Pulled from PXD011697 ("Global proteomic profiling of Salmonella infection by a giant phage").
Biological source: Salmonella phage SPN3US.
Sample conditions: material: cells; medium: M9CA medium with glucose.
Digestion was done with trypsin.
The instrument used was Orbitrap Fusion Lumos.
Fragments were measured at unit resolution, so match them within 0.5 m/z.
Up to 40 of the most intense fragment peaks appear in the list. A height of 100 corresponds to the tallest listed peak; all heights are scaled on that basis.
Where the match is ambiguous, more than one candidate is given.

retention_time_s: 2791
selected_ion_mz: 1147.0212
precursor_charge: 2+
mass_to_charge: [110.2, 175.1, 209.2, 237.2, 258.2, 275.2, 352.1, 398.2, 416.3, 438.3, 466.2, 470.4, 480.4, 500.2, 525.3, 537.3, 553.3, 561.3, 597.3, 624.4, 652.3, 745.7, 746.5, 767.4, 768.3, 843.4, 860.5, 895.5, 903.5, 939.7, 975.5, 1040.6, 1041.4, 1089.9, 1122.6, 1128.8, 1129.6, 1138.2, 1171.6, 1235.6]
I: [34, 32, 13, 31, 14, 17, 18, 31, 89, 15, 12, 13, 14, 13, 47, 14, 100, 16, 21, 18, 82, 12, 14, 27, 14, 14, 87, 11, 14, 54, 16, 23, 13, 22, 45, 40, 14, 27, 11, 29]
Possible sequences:
* DYHHVDKYIFDNGQGGSGQR (prob. 0.99)
Modified residues: none; Chemical formula: C99H141N31O33; Theoretical neutral mass: 2292.0308 Da; Precursor error: -1.3 ppm; Explained intensity: 75%; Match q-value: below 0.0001; Measured neutral mass: 2292.028 Da
Matched peaks: 110.2: immonium H | 175.1: y1 | 398.2: b3-H2O | 416.3: b3 | 525.3: a4 | 553.3: b4 | 561.3: y6 | 624.4: a5 | 652.3: b5 | 746.5: y8 | 767.4: b6 | 768.3: b6 iso1 | 843.4: y9-NH3 | 860.5: y9 | 895.5: b7 | 939.7: y17++ | 975.5: y10 | 1040.6: b8-H2O | 1089.9: y19++ | 1122.6: y11 | 1138.2: prec-H2O++ | 1171.6: b9 | 1235.6: y12